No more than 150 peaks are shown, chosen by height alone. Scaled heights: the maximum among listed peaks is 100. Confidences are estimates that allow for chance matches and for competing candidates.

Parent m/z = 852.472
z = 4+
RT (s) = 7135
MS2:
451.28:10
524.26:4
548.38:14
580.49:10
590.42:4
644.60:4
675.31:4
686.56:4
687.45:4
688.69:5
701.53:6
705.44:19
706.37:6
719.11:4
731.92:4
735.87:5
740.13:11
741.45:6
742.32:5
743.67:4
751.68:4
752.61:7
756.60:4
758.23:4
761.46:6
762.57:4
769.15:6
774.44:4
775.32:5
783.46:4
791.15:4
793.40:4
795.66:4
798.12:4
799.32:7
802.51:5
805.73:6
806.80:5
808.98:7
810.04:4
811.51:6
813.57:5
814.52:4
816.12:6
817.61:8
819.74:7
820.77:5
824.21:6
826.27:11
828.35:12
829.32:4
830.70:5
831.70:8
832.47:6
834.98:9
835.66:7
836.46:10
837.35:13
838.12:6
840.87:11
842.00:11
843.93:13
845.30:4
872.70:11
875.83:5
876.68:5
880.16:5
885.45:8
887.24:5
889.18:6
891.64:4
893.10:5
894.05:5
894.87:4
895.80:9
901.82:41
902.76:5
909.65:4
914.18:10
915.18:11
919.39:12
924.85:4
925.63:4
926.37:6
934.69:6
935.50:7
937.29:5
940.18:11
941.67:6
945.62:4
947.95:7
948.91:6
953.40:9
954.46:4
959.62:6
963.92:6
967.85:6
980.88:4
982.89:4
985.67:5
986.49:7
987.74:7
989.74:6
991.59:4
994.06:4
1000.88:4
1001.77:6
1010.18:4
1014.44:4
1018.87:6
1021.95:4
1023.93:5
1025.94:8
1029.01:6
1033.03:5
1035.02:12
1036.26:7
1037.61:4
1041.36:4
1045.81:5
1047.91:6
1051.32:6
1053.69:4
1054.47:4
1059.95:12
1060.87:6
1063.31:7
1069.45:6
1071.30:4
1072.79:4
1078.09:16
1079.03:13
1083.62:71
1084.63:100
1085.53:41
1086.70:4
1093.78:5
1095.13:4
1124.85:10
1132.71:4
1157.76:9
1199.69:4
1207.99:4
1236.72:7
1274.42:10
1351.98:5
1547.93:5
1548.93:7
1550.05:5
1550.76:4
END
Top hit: [TMTpro]-TIAN[Deamidated]MFGSSEK[TMTpro]ETIELSPTGRPK[TMTpro], probability 95%
Modifications: a TMTpro tag on the N-terminus, deamidation on N4, a TMTpro tag on K11 and a TMTpro tag on K23; Theoretical neutral mass: 3405.8635 Da; Cleavages seen: 10 of 22; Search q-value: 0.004
Assignments: y1 (451.28) | y2 (548.38) | y8(2+) (580.49) | b3 (590.42) | b4 (705.44) | b4 M+1 (706.37) | y4 (761.46) | y4 M+1 (762.57) | b5 (836.46) | y19(3+) (901.82) | y20(3+) (940.18) | b12(2+) (953.40) | y6 (959.62) | b14(2+) (1059.95) | b15(2+) (1124.85)

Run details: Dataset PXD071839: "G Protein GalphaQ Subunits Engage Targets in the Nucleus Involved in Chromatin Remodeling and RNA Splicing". Organism: Homo sapiens. Proximity labeling screen to identify signaling partners of the G protein alpha subunit Galphaq in HEK293A cells using TurboID fused to wild-type or constitutively active (Q209L) Galphaq, with a plasma membrane-targeted TurboID-CaaX as a non-specific control, each in triplicate. Biotinylated proteins were captured by streptavidin and quantified by TMT10plex multiplexed LC-MS/MS. Sample conditions: strain: HEK293A; material: cells; extract: streptavidin pulldown of biotinylated proteins; multiplexed conditions: Galphaq(Q209L)-TurboID, Galphaq(wild type)-TurboID, TurboID-CaaX control. The digest was prepared with trypsin. MS/MS on Orbitrap Fusion, fragmentation by CID. Expect fragment mass errors of up to 0.5 m/z.